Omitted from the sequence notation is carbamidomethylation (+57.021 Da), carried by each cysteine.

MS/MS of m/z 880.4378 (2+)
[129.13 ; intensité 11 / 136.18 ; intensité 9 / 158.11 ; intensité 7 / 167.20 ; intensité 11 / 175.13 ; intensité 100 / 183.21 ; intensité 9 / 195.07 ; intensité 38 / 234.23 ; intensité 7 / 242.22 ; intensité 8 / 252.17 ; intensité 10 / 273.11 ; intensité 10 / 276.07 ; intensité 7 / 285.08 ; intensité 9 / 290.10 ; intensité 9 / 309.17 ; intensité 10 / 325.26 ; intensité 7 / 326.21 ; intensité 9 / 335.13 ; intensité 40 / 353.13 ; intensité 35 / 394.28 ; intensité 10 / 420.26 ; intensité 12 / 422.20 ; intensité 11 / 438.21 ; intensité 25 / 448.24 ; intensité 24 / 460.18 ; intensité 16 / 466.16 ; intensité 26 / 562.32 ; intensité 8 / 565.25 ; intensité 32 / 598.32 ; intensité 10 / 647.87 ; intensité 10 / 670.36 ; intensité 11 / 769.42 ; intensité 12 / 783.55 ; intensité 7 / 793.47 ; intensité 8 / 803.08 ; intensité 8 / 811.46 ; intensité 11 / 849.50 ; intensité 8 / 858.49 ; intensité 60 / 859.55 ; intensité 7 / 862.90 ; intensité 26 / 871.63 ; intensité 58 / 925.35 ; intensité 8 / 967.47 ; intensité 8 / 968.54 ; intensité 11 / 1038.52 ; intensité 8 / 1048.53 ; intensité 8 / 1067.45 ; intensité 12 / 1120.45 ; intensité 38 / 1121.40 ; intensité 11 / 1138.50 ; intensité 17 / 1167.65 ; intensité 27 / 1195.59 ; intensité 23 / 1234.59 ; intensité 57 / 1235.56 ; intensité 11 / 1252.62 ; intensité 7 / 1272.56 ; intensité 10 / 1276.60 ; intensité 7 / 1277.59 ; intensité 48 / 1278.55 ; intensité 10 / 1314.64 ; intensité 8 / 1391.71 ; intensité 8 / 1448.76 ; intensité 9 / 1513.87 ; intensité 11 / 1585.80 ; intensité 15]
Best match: HGGTIPIVPTAEFQDR with a sodium ion in place of a proton (+21.982 Da); the site is not settled (90%)
Protein match: Glutamate dehydrogenase 1, mitochondrial (GLUD1, P00367); Protein positions: 481-496; Observed mass: 1758.861 Da
Annotated peaks: 158.11 y_1-17; 167.20 a_2; 175.13 y_1; 195.07 b_2; 234.23 b_3-18; 252.17 b_3; 273.11 y_2-17; 290.10 y_2; 325.26 a_4; 335.13 b_4-18; 353.13 b_4; 438.21 a_5; 448.24 b_5-18; 466.16 b_5; 565.25 y_4; 598.32 b_12^2+; 647.87 y_11^2+; 783.55 y_14^2+; 793.47 b_15^2+; 803.08 y_15-18^2+; 871.63 parent-18^2+; 967.47 y_8-18; 1067.45 y_9-17; 1195.59 b_12; 1276.60 y_11-18; 1277.59 y_11-17; 1278.55 y_11-17 isotope; 1314.64 a_13; 1585.80 b_15

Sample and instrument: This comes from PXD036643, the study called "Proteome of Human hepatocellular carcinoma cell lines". In terms of species, the sample is from Homo sapiens. Cells lysed in T-PER with sonication, FASP trypsin digestion, high-pH reversed-phase tip fractionation into six fractions; nanoLC C18 80-min gradient on Orbitrap Fusion Lumos, DDA with HCD and ion-trap MS2. The proteins had been digested by trypsin. Frag. method: HCD. MS2 resolution: low (0.5 m/z tolerance).